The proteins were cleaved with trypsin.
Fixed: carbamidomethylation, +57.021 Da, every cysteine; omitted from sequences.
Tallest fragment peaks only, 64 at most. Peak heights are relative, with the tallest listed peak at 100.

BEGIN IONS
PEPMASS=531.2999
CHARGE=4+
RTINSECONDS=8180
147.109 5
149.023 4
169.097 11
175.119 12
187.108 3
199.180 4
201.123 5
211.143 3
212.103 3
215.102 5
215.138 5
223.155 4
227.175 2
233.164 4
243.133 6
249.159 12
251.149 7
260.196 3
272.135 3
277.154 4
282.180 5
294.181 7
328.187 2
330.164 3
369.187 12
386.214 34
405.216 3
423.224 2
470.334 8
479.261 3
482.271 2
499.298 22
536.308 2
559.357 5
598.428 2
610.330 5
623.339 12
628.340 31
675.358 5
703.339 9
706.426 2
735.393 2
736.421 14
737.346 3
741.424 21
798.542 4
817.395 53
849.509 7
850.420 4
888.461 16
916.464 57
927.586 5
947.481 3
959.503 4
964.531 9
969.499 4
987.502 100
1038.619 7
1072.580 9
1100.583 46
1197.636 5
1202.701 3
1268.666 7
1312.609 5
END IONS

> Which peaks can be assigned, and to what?
  175.119 y1
  386.214 y3
  499.298 y4
  628.340 y5
  741.424 y6
  251.149 b2
  479.261 b4
  817.395 b7
  916.464 b8
  987.502 b9
  1100.583 b10
  1197.636 b11
  1268.666 b12
  272.135 y2-17
  369.187 y3-17
  482.271 y4-17
  610.330 y5-18
  223.155 a2
  888.461 a8
  959.503 a9
  169.097 internal PA
  199.180 internal LI-28
  211.143 internal IP
  212.103 internal PN
  215.138 internal LE-28
  227.175 internal LI
  243.133 internal LE
  282.180 internal AIP

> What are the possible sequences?
HLIDSHNVAIPAILEIPNR 99%

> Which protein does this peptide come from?
V-type proton ATPase subunit F (G4VCC0), residues 79 to 97.

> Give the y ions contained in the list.
y1, y3, y4, y5 and y6.